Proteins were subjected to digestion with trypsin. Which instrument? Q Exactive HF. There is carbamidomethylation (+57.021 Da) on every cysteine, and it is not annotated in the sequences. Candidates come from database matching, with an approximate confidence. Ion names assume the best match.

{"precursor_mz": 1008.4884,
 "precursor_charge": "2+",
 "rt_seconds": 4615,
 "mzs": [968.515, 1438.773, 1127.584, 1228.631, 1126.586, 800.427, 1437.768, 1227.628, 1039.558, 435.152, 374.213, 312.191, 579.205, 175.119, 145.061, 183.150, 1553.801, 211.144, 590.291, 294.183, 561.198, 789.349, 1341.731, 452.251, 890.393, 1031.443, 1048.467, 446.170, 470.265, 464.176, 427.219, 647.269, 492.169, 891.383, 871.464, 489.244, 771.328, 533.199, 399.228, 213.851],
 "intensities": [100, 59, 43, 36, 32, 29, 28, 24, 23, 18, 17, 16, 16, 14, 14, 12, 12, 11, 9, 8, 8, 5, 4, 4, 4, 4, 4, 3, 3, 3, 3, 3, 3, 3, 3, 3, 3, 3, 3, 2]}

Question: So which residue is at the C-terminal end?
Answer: Arginine (R)

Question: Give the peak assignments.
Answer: y1+ at 175.12, y3+ at 374.21, y4+ at 489.24, y5+ at 590.29, y7+ at 800.43, y8+ at 871.46, y9+ at 968.52, y10+ at 1039.56, y11+ at 1126.59, y12+ at 1227.63, y14+ at 1437.77, b2+ at 145.06, b5+ at 464.18, b6+ at 579.21, b8+ at 789.35, b9+ at 890.39, b11+ at 1048.47, b5-H2O+ at 446.17, b6-H2O+ at 561.20, b8-H2O+ at 771.33, b11-NH3+ at 1031.44, int PL-CO at 183.15, int PL at 211.14, int PLT-H2O at 294.18, int PLT at 312.19, int DPLT at 427.22, int N[Deamidated]GFD at 435.15, int PLTSA at 470.27, y11+ M+1 at 1127.58, y12+ M+1 at 1228.63

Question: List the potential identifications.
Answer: SGN[Deamidated]GFDPLTSAPAPITDAQR [probable]